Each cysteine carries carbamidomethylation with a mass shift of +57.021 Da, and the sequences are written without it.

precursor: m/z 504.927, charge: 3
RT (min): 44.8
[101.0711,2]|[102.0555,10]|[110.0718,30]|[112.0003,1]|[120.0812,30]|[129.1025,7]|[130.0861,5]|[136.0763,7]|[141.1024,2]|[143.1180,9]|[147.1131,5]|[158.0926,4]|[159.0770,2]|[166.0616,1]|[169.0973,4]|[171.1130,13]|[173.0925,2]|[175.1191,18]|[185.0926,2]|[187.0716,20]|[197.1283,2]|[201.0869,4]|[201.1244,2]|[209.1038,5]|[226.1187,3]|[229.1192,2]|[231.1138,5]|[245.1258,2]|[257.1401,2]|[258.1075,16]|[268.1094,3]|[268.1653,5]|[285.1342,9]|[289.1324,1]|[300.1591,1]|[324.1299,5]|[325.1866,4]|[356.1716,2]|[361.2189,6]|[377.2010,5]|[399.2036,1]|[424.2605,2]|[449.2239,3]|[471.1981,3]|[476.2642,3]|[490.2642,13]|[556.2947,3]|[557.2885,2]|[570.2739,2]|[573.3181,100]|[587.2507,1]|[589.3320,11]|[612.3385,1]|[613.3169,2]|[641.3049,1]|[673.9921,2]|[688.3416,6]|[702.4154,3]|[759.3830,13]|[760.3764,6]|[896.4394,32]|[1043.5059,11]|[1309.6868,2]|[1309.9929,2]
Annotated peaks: [(175.1191, "y(1)+"), (476.2642, "y(4)+"), (573.3181, "y(5)+"), (688.3416, "y(6)+"), (759.3830, "y(7)+"), (896.4394, "y(8)+"), (1043.5059, "y(9)+"), (171.1130, "b(2)+"), (300.1591, "b(3)+"), (158.0926, "y(1)-NH3+"), (289.1324, "y(2)-NH3+"), (556.2947, "y(5)-NH3+"), (143.1180, "a(2)+"), (141.1024, "int PA-CO"), (159.0770, "int GE-CO"), (169.0973, "int PA"), (173.0925, "int EA-CO"), (187.0716, "int GE"), (201.0869, "int EA"), (209.1038, "int HA"), (257.1401, "int FH-CO"), (258.1075, "int GEA"), (268.1653, "int PAV"), (285.1342, "int FH"), (324.1299, "int HAD"), (356.1716, "int FHA"), (399.2036, "int PAVM"), (471.1981, "int FHAD"), (102.0555, "imm E"), (110.0718, "imm H"), (120.0812, "imm F")]
Hits:
  LGEAVFHADPAVMR (0.99)
Modifications: none | Elemental formula: C67H105N19O19S | Monoisotopic mass: 1511.7555 Da | Intensity explained: 76% | Cleavages seen: 9 of 13 | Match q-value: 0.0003 | Protein: Sodium:alanine symporter family protein (agcS, S5ZYR9) | Protein positions: 181-194
Probable co-eluting peptide: VPQVSTPTLVEVSR (3+), giving b(2)+ 197.1283, b(3)+ 325.1866, y(3)+ 361.2189, y(4)+ 490.2642, y(5)+ 589.3320, b(6)+ 612.3385, y(6)+ 702.4154

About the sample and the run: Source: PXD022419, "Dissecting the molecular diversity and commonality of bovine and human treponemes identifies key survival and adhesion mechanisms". Proteolysis was carried out with trypsin. Tandem mass spectra were obtained on Q Exactive.